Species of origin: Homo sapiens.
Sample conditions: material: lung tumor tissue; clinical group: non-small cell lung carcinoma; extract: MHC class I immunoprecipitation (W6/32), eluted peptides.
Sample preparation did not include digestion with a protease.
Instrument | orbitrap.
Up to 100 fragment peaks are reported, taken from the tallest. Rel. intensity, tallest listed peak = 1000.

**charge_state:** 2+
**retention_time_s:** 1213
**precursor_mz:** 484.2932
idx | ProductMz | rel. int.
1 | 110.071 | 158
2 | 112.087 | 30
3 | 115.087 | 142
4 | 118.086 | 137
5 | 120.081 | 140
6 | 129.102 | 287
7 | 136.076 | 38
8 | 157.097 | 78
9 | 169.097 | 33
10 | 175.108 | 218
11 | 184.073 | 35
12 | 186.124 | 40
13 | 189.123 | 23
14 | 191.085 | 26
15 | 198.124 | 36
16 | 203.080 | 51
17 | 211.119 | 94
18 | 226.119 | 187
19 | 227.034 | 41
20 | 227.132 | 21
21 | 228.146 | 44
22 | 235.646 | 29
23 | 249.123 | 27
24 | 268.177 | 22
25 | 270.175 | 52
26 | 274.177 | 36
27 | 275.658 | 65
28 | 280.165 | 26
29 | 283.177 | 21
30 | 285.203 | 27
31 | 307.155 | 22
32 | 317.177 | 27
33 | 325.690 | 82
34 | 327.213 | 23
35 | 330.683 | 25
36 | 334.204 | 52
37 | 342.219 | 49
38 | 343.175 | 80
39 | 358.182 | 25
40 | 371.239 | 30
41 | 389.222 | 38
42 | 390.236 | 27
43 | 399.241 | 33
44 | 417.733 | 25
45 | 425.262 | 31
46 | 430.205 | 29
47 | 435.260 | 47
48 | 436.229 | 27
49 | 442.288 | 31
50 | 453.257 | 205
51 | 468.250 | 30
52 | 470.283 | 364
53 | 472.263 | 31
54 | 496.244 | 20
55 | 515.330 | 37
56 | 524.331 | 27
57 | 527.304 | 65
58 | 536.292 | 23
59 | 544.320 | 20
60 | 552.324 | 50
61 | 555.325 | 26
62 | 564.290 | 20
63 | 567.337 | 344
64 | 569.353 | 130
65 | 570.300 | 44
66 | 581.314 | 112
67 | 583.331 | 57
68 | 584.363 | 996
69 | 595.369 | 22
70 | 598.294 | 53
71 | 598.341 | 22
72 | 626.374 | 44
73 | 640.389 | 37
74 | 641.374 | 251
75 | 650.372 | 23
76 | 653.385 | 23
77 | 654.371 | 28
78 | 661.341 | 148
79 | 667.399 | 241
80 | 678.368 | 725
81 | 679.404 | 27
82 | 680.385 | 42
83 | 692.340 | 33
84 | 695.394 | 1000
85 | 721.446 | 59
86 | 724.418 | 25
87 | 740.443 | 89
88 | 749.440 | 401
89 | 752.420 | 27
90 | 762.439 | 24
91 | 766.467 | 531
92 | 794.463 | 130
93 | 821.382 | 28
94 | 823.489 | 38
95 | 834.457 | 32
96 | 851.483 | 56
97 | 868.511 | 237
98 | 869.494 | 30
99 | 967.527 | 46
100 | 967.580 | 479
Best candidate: ARVPQARAV
Reliability: 90%
Chemical formula: C41H74N16O11
Monoisotopic mass: 966.5723 Da
Precursor mass error: -0.5 ppm
Backbone bonds with an ion: 6 of 8
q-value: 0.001
Taxon: Homo sapiens
Precursor neutral mass: 966.572 Da
Residues the ladder does not order: A1-R2, A6-R7
Fragment annotation: 967.58 (precursor), 641.37 (y6), 118.09 (y1), 211.12 (b2-NH3), 740.44 (y7), 552.32 (b5), 228.15 (b2), 112.09 (immonium R-NH3), 524.33 (a5), 390.24 (b7²⁺), 762.44 (b7-NH3), 189.12 (y2), 327.21 (b3), 544.32 (y5)
Likely also present: KRANPQVGV, charge 2, m/z 484.79; its peaks: 175.11 (y2), 274.18 (y3), 285.20 (b2), 470.28 (b4), 567.34 (b5), 695.39 (b6), 794.46 (b7), 851.48 (b8)